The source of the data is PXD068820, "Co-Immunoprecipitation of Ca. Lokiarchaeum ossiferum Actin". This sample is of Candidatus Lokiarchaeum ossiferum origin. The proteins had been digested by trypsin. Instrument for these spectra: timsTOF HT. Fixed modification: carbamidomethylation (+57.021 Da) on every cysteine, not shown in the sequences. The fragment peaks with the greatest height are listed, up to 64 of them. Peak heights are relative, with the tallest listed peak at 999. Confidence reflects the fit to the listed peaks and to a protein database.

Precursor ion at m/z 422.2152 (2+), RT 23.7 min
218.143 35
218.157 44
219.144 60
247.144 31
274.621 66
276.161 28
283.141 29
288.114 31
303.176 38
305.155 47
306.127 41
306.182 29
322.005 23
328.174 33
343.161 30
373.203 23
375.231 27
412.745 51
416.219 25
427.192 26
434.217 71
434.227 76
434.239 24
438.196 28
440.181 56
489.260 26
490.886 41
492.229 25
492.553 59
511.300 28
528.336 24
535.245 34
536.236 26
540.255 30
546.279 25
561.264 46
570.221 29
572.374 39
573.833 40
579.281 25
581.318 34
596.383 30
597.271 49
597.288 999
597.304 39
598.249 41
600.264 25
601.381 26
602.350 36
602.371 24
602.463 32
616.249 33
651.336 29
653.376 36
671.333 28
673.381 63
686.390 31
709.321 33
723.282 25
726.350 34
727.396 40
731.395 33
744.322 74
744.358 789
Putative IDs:
- VFYETGK | good
Intensity explained: 50%
Backbone bonds with an ion: 3 of 6
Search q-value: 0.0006
Order not shown by the fragments: E4-K7
Explained peaks: 247.144 b2, 416.219 y4-18, 434.227 y4, 440.181 internal-FYE, 579.281 y5-18, 597.288 y5, 726.350 y6-18, 744.358 y6